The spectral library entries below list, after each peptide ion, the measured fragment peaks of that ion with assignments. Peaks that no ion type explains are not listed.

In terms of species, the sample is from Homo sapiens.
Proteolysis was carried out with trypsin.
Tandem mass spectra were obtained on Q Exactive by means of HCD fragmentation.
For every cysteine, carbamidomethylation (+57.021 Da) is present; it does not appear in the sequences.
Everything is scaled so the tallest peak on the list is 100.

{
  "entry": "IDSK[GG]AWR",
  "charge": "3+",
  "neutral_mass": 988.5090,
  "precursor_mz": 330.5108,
  "peakList": {"175.119": [45, "y1"], "201.124": [22, "a2"], "229.119": [11, "b2"], "361.199": [41, "y2"], "432.236": [100, "y3"]}
}
Estimated confidence: 95%

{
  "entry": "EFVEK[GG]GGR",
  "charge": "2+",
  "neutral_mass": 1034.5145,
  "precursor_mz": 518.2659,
  "peakList": {"102.056": [10, "a1"], "115.051": [9, "int. GG"], "120.081": [31, "immonium F"], "175.119": [19, "y1"], "201.124": [10, "int. VE-CO"], "229.119": [16, "int. VE"], "232.141": [10, "y2"], "249.124": [100, "a2"], "259.108": [21, "b2-H2O"], "277.119": [40, "b2"], "289.162": [92, "y3"], "321.670": [16, "y5-H2O^2"], "354.177": [7, "int. EK[GG]-H2O"], "358.177": [14, "b3-H2O"], "372.189": [7, "int. EK[GG]"], "380.210": [17, "y6^2"], "531.301": [69, "y4"], "642.333": [19, "y5-H2O"], "660.344": [92, "y5"], "759.413": [75, "y6"]}
}
Estimated confidence: 99%

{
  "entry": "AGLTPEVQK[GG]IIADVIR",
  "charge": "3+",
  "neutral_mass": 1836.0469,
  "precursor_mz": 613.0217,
  "peakList": {"101.072": [16, "a2"], "129.066": [14, "b2"], "143.118": [19, "int. GL-CO"], "171.113": [17, "int. GL"], "175.119": [60, "y1"], "187.144": [66, "int. LT-CO"], "197.129": [21, "int. LT-H2O"], "199.108": [24, "int. TP"], "199.181": [20, "int. II-CO"], "200.140": [24, "int. VQ-CO"], "215.139": [38, "int. LT"], "227.103": [54, "int. PE"], "227.176": [14, "int. II"], "228.134": [19, "int. VQ"], "242.150": [42, "b3"], "254.150": [14, "int. GLT-H2O"], "272.161": [21, "int. GLT"], "288.204": [21, "y2"], "325.188": [24, "b4-H2O"], "326.172": [24, "int. PEV"], "343.198": [40, "b4"], "387.272": [63, "y3"], "454.232": [16, "int. PEVQ"], "502.300": [37, "y4"], "573.337": [92, "y5"], "686.421": [100, "y6"], "696.370": [18, "int. PEVQK[GG]"], "747.937": [52, "y12^2"], "799.506": [56, "y7"], "1041.644": [26, "y8"], "1169.706": [19, "y9"]}
}
Estimated confidence: 99%

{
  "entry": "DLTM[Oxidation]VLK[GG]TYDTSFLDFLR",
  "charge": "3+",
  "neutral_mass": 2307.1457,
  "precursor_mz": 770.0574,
  "peakList": {"120.081": [42, "immonium F"], "136.076": [50, "immonium Y"], "175.119": [40, "y1"], "201.124": [100, "a2"], "217.082": [9, "int. DT"], "219.116": [11, "int. M[Oxidation]V-CO"], "229.119": [38, "b2"], "231.080": [14, "int. TM[Oxidation]-H2O"], "247.112": [9, "int. M[Oxidation]V"], "249.091": [35, "int. TM[Oxidation]"], "288.204": [11, "y2"], "312.156": [19, "b3-H2O"], "330.167": [15, "b3"], "344.193": [8, "int. K[GG]T"], "348.159": [22, "int. TM[Oxidation]V"], "356.230": [9, "int. LK[GG]"], "380.146": [9, "int. TYD"], "435.273": [58, "y3"], "455.299": [9, "int. VLK[GG]"], "459.192": [25, "b4-H2O"], "461.244": [9, "int. LTM[Oxidation]V"], "477.203": [14, "b4"], "550.300": [55, "y4"], "558.259": [10, "b5-H2O"], "576.272": [16, "b5"], "663.385": [49, "y5"], "810.455": [45, "y6"], "897.486": [42, "y7"], "998.534": [32, "y8"], "1113.561": [29, "y9"], "1276.624": [15, "y10"], "1377.671": [17, "y11"]}
}
Estimated confidence: 99%